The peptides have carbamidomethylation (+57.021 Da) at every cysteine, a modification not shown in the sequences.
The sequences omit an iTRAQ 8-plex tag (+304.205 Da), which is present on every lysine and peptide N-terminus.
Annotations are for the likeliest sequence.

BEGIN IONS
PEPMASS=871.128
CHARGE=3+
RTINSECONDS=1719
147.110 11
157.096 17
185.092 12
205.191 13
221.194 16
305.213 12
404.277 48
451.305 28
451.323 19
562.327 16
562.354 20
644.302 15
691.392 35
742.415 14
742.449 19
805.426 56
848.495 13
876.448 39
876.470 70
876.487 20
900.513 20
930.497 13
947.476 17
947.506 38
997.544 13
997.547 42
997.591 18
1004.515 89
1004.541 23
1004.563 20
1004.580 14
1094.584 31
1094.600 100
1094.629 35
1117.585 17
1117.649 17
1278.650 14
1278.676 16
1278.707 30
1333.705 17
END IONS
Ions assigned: 451.323 is y1 +K | 742.449 is y3 +YQ | 900.513 is y5 +SA | 997.547 is y6 +P | 1094.600 is y7 +P | 1278.707 is y9 +PS | 404.277 is b1 +V | 562.354 is b3 +SA | 691.392 is b4 +E | 805.426 is b5 +N | 876.470 is b6 +A | 947.506 is b7 +A | 1004.541 is b8 +G | 1333.705 is b11 +LSE | 930.497 is b7-NH3 | 157.096 is internal-PS-CO | 185.092 is internal-PS | 644.302 is internal-PPSAYQ | 305.213 is intact tag
Candidates, best first:
- VSAENAAGLSEPSPPSAYQK, 0.99
Modified residues: only the fixed ones | Elemental formula: C100[13C]14H183N29[15N]2O38 | Calculated monoisotopic mass: 2610.3751 Da | Matched intensity: 56% | Bond coverage: 13 of 19 | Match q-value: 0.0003 | Source protein: Titin (TTN, A0ABI8A553) | Protein's organism: Felis catus | Precursor neutral mass: 2610.362 Da

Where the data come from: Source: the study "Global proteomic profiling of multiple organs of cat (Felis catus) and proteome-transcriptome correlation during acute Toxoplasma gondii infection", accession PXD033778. The sample was sourced from Felis catus. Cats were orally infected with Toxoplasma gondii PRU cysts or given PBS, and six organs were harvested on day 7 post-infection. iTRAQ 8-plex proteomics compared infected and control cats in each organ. Conditions of this sample: time: 7 days post-infection. The peptides result from digestion with trypsin. Which instrument? TripleTOF 5600.